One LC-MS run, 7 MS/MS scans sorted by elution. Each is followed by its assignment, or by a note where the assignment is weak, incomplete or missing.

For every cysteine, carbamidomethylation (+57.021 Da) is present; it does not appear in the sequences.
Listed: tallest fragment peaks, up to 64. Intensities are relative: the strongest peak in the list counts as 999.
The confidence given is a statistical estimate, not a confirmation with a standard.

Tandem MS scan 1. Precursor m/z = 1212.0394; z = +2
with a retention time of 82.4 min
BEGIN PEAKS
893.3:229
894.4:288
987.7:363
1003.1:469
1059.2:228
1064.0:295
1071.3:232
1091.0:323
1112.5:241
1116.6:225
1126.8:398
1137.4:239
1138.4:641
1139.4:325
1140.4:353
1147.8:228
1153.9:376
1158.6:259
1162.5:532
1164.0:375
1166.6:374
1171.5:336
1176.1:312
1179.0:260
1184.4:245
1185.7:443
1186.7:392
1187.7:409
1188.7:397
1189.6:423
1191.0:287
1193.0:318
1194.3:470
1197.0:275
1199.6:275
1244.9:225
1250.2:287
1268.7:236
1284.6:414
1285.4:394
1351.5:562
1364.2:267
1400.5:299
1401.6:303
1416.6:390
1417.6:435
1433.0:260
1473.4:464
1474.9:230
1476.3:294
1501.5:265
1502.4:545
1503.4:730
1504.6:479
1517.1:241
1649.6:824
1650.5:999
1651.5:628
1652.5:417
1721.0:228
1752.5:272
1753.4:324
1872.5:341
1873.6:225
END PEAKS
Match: AGAEGSSN[Deamidated]VFSMFDQTQ[Deamidated]IQEFK
Confidence: very weak
Competing matches: AGAEGSSNVFSMFDQ[Deamidated]TQ[Deamidated]IQEFK [very weak]; AGAEGSSN[Deamidated]VFSMFDQ[Deamidated]TQIQEFK [very weak]; AGAEGSSN[Deamidated]VFSMFDQTQIQ[Deamidated]EFK [very weak]
These differ only in where the modification sits.
Observed mass: 2422.064 Da
Ions assigned (top candidate):
BEGIN PEAKS
893.3:229 <a10>
894.4:288 <y7>
987.7:363 <?>
1003.1:469 <?>
1059.2:228 <?>
1064.0:295 <?>
1071.3:232 <?>
1091.0:323 <?>
1112.5:241 <y19²⁺>
1116.6:225 <?>
1126.8:398 <?>
1137.4:239 <y9>
1138.4:641 <?>
1139.4:325 <?>
1140.4:353 <?>
1147.8:228 <y20²⁺>
1153.9:376 <?>
1158.6:259 <?>
1162.5:532 <?>
1164.0:375 <?>
1166.6:374 <?>
1171.5:336 <?>
1176.1:312 <?>
1179.0:260 <?>
1184.4:245 <?>
1185.7:443 <?>
1186.7:392 <?>
1187.7:409 <?>
1188.7:397 <?>
1189.6:423 <?>
1191.0:287 <?>
1193.0:318 <?>
1194.3:470 <?>
1197.0:275 <?>
1199.6:275 <?>
1244.9:225 <?>
1250.2:287 <?>
1268.7:236 <?>
1284.6:414 <y10>
1285.4:394 <y10 M+1>
1351.5:562 <?>
1364.2:267 <?>
1400.5:299 <?>
1401.6:303 <?>
1416.6:390 <?>
1417.6:435 <?>
1433.0:260 <?>
1473.4:464 <?>
1474.9:230 <?>
1476.3:294 <?>
1501.5:265 <a15>
1502.4:545 <y12>
1503.4:730 <?>
1504.6:479 <?>
1517.1:241 <?>
1649.6:824 <y13>
1650.5:999 <y13 M+1>
1651.5:628 <?>
1652.5:417 <?>
1721.0:228 <?>
1752.5:272 <?>
1753.4:324 <?>
1872.5:341 <?>
1873.6:225 <?>
END PEAKS

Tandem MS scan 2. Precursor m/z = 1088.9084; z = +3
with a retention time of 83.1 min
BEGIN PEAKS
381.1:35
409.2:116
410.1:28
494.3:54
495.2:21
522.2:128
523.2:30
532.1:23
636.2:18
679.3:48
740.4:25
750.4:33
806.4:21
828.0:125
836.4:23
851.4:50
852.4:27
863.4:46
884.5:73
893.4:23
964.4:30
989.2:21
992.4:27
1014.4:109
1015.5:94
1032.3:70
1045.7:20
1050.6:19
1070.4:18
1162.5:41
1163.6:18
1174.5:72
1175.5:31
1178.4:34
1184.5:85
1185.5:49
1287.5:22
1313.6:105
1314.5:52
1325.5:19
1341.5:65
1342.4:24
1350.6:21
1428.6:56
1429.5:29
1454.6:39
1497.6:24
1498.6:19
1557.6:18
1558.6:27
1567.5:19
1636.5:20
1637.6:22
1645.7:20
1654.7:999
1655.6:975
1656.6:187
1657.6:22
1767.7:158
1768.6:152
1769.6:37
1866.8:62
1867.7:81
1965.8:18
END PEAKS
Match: no peptide assigned
Observed mass: 3263.703 Da

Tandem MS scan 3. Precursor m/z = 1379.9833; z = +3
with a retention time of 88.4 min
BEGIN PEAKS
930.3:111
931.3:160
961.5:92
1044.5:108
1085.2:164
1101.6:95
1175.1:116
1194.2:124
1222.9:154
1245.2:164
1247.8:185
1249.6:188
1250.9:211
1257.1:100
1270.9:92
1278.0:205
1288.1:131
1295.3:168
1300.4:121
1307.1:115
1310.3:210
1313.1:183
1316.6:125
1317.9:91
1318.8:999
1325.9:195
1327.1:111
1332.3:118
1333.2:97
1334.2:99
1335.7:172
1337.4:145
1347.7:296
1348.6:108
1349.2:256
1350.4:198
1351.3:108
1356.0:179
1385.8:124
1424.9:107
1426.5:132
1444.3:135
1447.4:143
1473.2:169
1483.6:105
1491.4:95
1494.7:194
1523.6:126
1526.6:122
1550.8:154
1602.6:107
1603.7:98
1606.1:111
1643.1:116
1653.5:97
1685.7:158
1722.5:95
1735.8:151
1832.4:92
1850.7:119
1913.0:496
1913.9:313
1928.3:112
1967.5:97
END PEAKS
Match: SPKPEEWTMENN[Deamidated]PSYTYYAYYMYANITVLNSLRK
Confidence: very weak
Competing matches: SPKPEEWTMENNPSYTYYAYYMYANITVLN[Deamidated]SLRK [very weak]; SPKPEEWTMEN[Deamidated]NPSYTYYAYYMYANITVLNSLRK [very weak]; SPKPEEWTMENNPSYTYYAYYMYANITVLNSLRK at M+1 [very weak]
Observed mass: 4136.928 Da
Ions assigned (top candidate):
BEGIN PEAKS
930.3:111 <?>
931.3:160 <?>
961.5:92 <?>
1044.5:108 <?>
1085.2:164 <?>
1101.6:95 <?>
1175.1:116 <?>
1194.2:124 <?>
1222.9:154 <?>
1245.2:164 <?>
1247.8:185 <?>
1249.6:188 <?>
1250.9:211 <?>
1257.1:100 <?>
1270.9:92 <?>
1278.0:205 <?>
1288.1:131 <?>
1295.3:168 <?>
1300.4:121 <?>
1307.1:115 <?>
1310.3:210 <?>
1313.1:183 <?>
1316.6:125 <?>
1317.9:91 <?>
1318.8:999 <y32³⁺>
1325.9:195 <?>
1327.1:111 <?>
1332.3:118 <?>
1333.2:97 <?>
1334.2:99 <?>
1335.7:172 <?>
1337.4:145 <?>
1347.7:296 <y22²⁺>
1348.6:108 <?>
1349.2:256 <?>
1350.4:198 <?>
1351.3:108 <?>
1356.0:179 <?>
1385.8:124 <?>
1424.9:107 <?>
1426.5:132 <b12-H2O>
1444.3:135 <?>
1447.4:143 <?>
1473.2:169 <?>
1483.6:105 <?>
1491.4:95 <b24²⁺>
1494.7:194 <?>
1523.6:126 <b13-H2O>
1526.6:122 <?>
1550.8:154 <?>
1602.6:107 <?>
1603.7:98 <?>
1606.1:111 <?>
1643.1:116 <y27²⁺>
1653.5:97 <?>
1685.7:158 <?>
1722.5:95 <?>
1735.8:151 <y28²⁺>
1832.4:92 <?>
1850.7:119 <?>
1913.0:496 <y31²⁺>
1913.9:313 <?>
1928.3:112 <?>
1967.5:97 <?>
END PEAKS

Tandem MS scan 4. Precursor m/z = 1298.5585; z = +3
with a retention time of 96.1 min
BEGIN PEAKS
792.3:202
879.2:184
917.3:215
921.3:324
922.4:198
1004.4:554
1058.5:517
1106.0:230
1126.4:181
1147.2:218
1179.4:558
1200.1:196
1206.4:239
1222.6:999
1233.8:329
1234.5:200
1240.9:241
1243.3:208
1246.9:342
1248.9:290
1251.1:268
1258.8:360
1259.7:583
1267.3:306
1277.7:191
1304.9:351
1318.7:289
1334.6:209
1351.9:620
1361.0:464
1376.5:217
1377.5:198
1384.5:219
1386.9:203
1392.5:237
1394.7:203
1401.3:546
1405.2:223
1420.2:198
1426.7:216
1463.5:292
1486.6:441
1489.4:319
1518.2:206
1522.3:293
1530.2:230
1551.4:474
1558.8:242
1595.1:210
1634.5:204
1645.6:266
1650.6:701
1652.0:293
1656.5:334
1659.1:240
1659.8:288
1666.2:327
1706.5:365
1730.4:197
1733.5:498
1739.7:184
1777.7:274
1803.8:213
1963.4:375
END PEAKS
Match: VEEAFEEEEFHEVQEYFEEEEFHEVEEFIR at M+1
Confidence: strong
Share of listed intensity explained: 33%
Observed mass: 3892.654 Da (M+1 peak)
Ions assigned:
BEGIN PEAKS
792.3:202 <y6>
879.2:184 <?>
917.3:215 <?>
921.3:324 <y7>
922.4:198 <y7 M+1>
1004.4:554 <?>
1058.5:517 <y8>
1106.0:230 <?>
1126.4:181 <?>
1147.2:218 <?>
1179.4:558 <y27³⁺>
1200.1:196 <?>
1206.4:239 <?>
1222.6:999 <y28³⁺>
1233.8:329 <?>
1234.5:200 <?>
1240.9:241 <?>
1243.3:208 <?>
1246.9:342 <?>
1248.9:290 <?>
1251.1:268 <?>
1258.8:360 <y19²⁺>
1259.7:583 <?>
1267.3:306 <?>
1277.7:191 <?>
1304.9:351 <?>
1318.7:289 <y20-H2O²⁺>
1334.6:209 <y10>
1351.9:620 <?>
1361.0:464 <?>
1376.5:217 <b11>
1377.5:198 <b11 M+1>
1384.5:219 <?>
1386.9:203 <?>
1392.5:237 <?>
1394.7:203 <?>
1401.3:546 <y21²⁺>
1405.2:223 <?>
1420.2:198 <?>
1426.7:216 <?>
1463.5:292 <y11>
1486.6:441 <b23²⁺>
1489.4:319 <?>
1518.2:206 <?>
1522.3:293 <?>
1530.2:230 <y23²⁺>
1551.4:474 <b24²⁺>
1558.8:242 <?>
1595.1:210 <y24²⁺>
1634.5:204 <?>
1645.6:266 <?>
1650.6:701 <?>
1652.0:293 <?>
1656.5:334 <?>
1659.1:240 <y25²⁺>
1659.8:288 <?>
1666.2:327 <?>
1706.5:365 <?>
1730.4:197 <?>
1733.5:498 <?>
1739.7:184 <?>
1777.7:274 <?>
1803.8:213 <?>
1963.4:375 <?>
END PEAKS

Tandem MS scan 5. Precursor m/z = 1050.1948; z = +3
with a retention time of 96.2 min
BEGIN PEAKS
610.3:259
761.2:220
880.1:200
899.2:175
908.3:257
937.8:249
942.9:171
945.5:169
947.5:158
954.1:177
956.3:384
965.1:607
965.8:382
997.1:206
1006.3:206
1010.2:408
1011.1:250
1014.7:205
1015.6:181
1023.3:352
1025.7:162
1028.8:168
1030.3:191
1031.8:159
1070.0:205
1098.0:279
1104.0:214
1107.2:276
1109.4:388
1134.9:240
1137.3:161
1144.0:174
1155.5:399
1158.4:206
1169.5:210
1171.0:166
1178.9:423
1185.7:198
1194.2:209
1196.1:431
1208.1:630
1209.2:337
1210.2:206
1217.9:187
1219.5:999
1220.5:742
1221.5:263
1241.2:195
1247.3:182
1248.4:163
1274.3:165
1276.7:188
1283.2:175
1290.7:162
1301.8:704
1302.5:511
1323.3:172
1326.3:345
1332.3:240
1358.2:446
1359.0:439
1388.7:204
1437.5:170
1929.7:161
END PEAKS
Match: FDGILGMGYPHISVN[Deamidated]NVLPVFDNLMQQK at M+1
Confidence: weak
Competing matches: FDGILGMGYPHISVNN[Deamidated]VLPVFDNLMQQK at M+1 [weak]
Observed mass: 3147.563 Da (M+1 peak)
Ions assigned (top candidate):
BEGIN PEAKS
610.3:259 <y10²⁺>
761.2:220 <y6>
880.1:200 <?>
899.2:175 <?>
908.3:257 <b17²⁺>
937.8:249 <?>
942.9:171 <?>
945.5:169 <?>
947.5:158 <?>
954.1:177 <?>
956.3:384 <?>
965.1:607 <b18²⁺>
965.8:382 <?>
997.1:206 <?>
1006.3:206 <?>
1010.2:408 <?>
1011.1:250 <?>
1014.7:205 <?>
1015.6:181 <?>
1023.3:352 <y8>
1025.7:162 <?>
1028.8:168 <?>
1030.3:191 <?>
1031.8:159 <?>
1070.0:205 <?>
1098.0:279 <y19²⁺>
1104.0:214 <?>
1107.2:276 <?>
1109.4:388 <?>
1134.9:240 <?>
1137.3:161 <?>
1144.0:174 <?>
1155.5:399 <?>
1158.4:206 <?>
1169.5:210 <?>
1171.0:166 <?>
1178.9:423 <y20²⁺>
1185.7:198 <?>
1194.2:209 <b22²⁺>
1196.1:431 <?>
1208.1:630 <?>
1209.2:337 <?>
1210.2:206 <?>
1217.9:187 <?>
1219.5:999 <y10>
1220.5:742 <y10 M+1>
1221.5:263 <?>
1241.2:195 <?>
1247.3:182 <?>
1248.4:163 <?>
1274.3:165 <?>
1276.7:188 <?>
1283.2:175 <?>
1290.7:162 <?>
1301.8:704 <y23²⁺>
1302.5:511 <?>
1323.3:172 <?>
1326.3:345 <?>
1332.3:240 <?>
1358.2:446 <y24²⁺>
1359.0:439 <?>
1388.7:204 <b13>
1437.5:170 <b26²⁺>
1929.7:161 <?>
END PEAKS

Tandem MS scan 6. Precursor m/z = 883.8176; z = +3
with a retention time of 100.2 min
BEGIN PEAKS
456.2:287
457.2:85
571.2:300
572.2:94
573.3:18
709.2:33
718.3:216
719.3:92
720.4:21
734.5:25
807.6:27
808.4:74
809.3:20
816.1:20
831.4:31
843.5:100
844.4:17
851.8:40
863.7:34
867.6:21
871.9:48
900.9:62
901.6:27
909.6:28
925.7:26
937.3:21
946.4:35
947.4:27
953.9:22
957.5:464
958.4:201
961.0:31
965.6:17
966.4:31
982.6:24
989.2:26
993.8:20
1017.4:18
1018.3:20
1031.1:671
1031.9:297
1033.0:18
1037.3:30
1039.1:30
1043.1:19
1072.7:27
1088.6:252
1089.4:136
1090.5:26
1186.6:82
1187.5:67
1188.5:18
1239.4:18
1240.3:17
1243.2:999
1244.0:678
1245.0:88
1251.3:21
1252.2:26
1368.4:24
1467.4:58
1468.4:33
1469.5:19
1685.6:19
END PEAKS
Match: not identified
Observed mass: 2648.431 Da

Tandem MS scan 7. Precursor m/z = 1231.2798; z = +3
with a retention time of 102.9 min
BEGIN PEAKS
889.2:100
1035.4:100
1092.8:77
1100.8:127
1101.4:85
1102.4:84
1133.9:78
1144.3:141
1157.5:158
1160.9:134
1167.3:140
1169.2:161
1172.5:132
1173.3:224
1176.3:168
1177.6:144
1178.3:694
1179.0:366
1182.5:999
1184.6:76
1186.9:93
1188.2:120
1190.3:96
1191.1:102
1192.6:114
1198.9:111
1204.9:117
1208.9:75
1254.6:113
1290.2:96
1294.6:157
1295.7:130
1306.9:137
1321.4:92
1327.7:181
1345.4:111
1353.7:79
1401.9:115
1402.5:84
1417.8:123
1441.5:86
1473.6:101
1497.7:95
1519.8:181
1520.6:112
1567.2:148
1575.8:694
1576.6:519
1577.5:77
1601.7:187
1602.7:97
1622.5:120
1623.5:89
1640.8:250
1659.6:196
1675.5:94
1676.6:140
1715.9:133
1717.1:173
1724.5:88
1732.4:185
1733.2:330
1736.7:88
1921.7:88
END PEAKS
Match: VQLAEPELEQAAHLIQALNNYEDVIHVYDNIE at M+1
Confidence: strong
Share of listed intensity explained: 18%
Observed mass: 3690.818 Da (M+1 peak)
Ions assigned:
BEGIN PEAKS
889.2:100 <?>
1035.4:100 <b19²⁺>
1092.8:77 <?>
1100.8:127 <?>
1101.4:85 <y9>
1102.4:84 <?>
1133.9:78 <?>
1144.3:141 <?>
1157.5:158 <?>
1160.9:134 <?>
1167.3:140 <?>
1169.2:161 <?>
1172.5:132 <?>
1173.3:224 <?>
1176.3:168 <?>
1177.6:144 <?>
1178.3:694 <?>
1179.0:366 <?>
1182.5:999 <?>
1184.6:76 <?>
1186.9:93 <?>
1188.2:120 <?>
1190.3:96 <?>
1191.1:102 <?>
1192.6:114 <?>
1198.9:111 <?>
1204.9:117 <?>
1208.9:75 <?>
1254.6:113 <?>
1290.2:96 <?>
1294.6:157 <?>
1295.7:130 <?>
1306.9:137 <?>
1321.4:92 <?>
1327.7:181 <?>
1345.4:111 <b24²⁺>
1353.7:79 <?>
1401.9:115 <b25²⁺>
1402.5:84 <?>
1417.8:123 <?>
1441.5:86 <?>
1473.6:101 <?>
1497.7:95 <?>
1519.8:181 <b27²⁺>
1520.6:112 <?>
1567.2:148 <?>
1575.8:694 <y27²⁺>
1576.6:519 <?>
1577.5:77 <?>
1601.7:187 <b28²⁺>
1602.7:97 <?>
1622.5:120 <?>
1623.5:89 <?>
1640.8:250 <?>
1659.6:196 <?>
1675.5:94 <?>
1676.6:140 <?>
1715.9:133 <b30²⁺>
1717.1:173 <?>
1724.5:88 <?>
1732.4:185 <y30²⁺>
1733.2:330 <?>
1736.7:88 <y14>
1921.7:88 <?>
END PEAKS

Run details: Proteolysis was carried out with trypsin. How were the ions fragmented? By CID. Fragment m/z values are accurate only to about 0.5.